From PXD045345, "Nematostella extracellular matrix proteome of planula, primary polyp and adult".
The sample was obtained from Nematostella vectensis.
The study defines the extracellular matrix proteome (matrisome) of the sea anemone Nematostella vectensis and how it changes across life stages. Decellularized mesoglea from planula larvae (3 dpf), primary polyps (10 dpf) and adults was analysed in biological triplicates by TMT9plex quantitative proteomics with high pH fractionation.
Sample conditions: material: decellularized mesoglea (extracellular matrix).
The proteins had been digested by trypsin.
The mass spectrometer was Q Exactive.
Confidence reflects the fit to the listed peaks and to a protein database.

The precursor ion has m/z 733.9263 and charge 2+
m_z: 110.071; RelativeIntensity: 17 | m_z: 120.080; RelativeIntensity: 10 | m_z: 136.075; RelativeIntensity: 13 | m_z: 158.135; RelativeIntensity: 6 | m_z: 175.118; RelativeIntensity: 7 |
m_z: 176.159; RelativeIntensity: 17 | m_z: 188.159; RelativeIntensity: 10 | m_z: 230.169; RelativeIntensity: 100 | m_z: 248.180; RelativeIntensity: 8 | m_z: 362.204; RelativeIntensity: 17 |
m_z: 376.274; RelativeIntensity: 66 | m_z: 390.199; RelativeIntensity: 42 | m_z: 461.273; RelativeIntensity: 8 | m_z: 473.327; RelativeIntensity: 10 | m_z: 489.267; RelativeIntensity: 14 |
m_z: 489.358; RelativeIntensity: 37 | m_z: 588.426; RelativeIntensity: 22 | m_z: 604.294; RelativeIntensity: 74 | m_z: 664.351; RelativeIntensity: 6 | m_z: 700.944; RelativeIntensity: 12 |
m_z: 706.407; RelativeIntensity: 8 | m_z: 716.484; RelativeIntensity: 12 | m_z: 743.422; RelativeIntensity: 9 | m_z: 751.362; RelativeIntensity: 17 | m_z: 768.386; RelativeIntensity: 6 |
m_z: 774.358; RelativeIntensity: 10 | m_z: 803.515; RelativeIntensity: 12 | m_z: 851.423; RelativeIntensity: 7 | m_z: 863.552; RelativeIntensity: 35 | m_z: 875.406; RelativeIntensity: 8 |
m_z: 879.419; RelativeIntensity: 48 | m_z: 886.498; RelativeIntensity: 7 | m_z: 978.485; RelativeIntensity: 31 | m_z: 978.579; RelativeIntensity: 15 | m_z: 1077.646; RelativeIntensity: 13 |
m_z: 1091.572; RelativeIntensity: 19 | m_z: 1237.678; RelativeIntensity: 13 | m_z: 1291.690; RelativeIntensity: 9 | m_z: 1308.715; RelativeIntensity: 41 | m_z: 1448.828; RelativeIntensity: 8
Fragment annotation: 120.080 (F immonium); 230.169 (intact tag); 362.204 (a1); 376.274 (y1); 390.199 (b1); 461.273 (a2); 489.267 (b2); 489.358 (y2); 588.426 (y3); 604.294 (b3); 716.484 (y4); 751.362 (b4); 851.423 (a5); 863.552 (y5); 879.419 (b5); 978.485 (b6); 978.579 (y6); 1077.646 (y7); 1091.572 (b7)
Call: (+229.16)-C(+57.02)VDFQVLK(+229.16)
Certainty: 99%
Modifications: a TMT 6/10/11-plex tag on the N-terminus, carbamidomethylation on C1 and a TMT 6/10/11-plex tag on K8
Molecular formula: C61[13C]8H113N13[15N]2O17S
Backbone bonds with an ion: 7 of 7
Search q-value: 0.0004
From protein: DNA replication licensing factor MCM5 (NEMVEDRAFT_v1g238608, A7RIT1)
Protein's organism: Nematostella vectensis
Order not shown by the fragments: none